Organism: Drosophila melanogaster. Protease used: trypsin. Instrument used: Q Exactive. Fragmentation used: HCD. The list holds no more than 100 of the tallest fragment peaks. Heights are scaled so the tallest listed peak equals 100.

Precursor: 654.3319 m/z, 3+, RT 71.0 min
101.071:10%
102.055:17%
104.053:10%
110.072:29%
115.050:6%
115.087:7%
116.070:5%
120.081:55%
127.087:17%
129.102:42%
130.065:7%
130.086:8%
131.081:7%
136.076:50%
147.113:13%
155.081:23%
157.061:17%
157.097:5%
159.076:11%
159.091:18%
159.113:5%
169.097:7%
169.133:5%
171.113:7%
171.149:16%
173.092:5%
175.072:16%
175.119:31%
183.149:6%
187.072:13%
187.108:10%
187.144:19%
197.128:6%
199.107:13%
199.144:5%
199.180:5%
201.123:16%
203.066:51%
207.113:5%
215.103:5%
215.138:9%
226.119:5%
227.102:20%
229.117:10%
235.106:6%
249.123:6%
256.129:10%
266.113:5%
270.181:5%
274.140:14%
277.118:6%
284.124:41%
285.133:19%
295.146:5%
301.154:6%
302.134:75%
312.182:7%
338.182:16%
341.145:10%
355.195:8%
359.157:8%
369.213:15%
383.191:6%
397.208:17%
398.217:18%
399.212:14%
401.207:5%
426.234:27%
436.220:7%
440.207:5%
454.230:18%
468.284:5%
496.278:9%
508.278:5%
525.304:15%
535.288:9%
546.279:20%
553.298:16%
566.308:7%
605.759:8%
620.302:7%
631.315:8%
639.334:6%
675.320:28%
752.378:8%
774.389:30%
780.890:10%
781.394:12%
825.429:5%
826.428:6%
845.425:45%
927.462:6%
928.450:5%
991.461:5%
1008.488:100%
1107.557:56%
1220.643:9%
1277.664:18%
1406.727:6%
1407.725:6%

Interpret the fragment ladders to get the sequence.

From precursor m/z 654.3319 and charge 3+, the neutral mass comes to 1959.974 Da.

y series, C-terminal residue first, counted from water plus a proton (19.018):
y1 175.119: +156.101 = R
y3 399.212: +224.093 = a gap that may be H + S (this step gives no order)
y4 546.279: +147.067 = F
y5 675.320: +129.041 = E
y6 774.389: +99.069 = V
y7 845.425: +71.036 = A
y8 1008.488: +163.063 = Y
y9 1107.557: +99.069 = V
y10 1220.643: +113.086 = L/I
y11 1277.664: +57.021 = G
Step from the last y ion to MH+: 683.32 = a gap of unknown composition

b series, read from the N-terminus, starting from a proton (1.007):
b2 203.066: +202.059 = a gap that may be A + M, or C + V, or D + S (this step gives no order)
b3 302.134: +99.068 = V
b4 401.207: +99.073 = V

From b 401.207, y 1277.664 and the neutral mass: 283.12 = a gap that may be P + W (this step gives no order)

Together the steps give <202.059>VV<283.12>GLVYAVEF<224.093>R, with each open stretch written as its mass. Each L may be isoleucine.

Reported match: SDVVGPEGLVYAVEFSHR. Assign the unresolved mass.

202.059 = SD (calculated 202.059)
283.12 = GPE (calculated 283.117)
224.093 = SH (calculated 224.091)
The peptide's calculated mass is 1959.969 Da.

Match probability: 0.99
Ions assigned:
102.055,imm E
110.072,imm H
120.081,imm F
127.087,GP-CO internal
129.102,VG-CO internal
136.076,imm Y
155.081,GP internal
157.097,VG internal
159.076,EG-CO internal
171.113,GL internal
171.149,VV-CO internal
175.072,a2
175.119,y1
187.072,EG internal
187.108,DV-CO internal
199.107,PE-CO internal
199.144,VV internal
201.123,VE-CO internal
203.066,b2
207.113,YA-CO internal
215.103,DV internal
227.102,PE internal
229.117,VE internal
235.106,YA internal
249.123,EF-CO internal
270.181,GLV internal
274.140,a3
277.118,EF internal
284.124,b3-H2O
302.134,b3
341.145,GPEG internal
383.191,b4-H2O
397.208,PEGL internal
399.212,y3
401.207,b4
496.278,PEGLV internal
546.279,y4
639.334,y11++
675.320,y5
752.378,y13++
774.389,y6
780.890,y14++
781.394,y14++ 13C
845.425,y7
991.461,y8-NH3
1008.488,y8
1107.557,y9
1220.643,y10
1277.664,y11